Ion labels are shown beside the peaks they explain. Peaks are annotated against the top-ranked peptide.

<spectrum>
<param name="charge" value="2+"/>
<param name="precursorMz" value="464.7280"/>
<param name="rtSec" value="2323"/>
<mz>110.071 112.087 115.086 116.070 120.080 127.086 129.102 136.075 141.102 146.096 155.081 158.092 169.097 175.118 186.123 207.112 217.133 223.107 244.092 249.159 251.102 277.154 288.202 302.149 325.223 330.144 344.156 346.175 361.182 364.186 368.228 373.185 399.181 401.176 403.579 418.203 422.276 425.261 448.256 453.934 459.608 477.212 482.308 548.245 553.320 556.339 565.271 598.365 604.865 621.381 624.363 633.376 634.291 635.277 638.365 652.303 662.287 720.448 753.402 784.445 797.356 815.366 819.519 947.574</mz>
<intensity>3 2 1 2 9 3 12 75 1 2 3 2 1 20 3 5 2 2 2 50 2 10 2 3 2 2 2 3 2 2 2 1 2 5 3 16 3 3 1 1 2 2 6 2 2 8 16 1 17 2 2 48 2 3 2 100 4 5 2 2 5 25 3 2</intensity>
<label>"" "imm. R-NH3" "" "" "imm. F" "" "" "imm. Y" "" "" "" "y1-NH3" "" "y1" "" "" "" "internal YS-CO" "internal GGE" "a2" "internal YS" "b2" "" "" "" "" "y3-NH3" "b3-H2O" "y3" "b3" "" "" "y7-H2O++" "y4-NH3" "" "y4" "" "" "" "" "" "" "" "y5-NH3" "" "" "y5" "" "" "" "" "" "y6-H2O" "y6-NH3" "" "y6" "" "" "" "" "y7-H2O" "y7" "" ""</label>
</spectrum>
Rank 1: LYSFGGER, probability 99%
Elemental formula: C42H61N11O13
Calculated monoisotopic mass: 927.4450 Da
Precursor mass error: -3.9 ppm
Matched intensity: 68%
Bonds covered: 6 of 7
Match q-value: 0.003

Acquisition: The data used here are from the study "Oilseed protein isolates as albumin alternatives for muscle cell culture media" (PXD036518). Proteolysis: trypsin. For these measurements the instrument was Orbitrap Exploris 480 and fragmentation was done by HCD.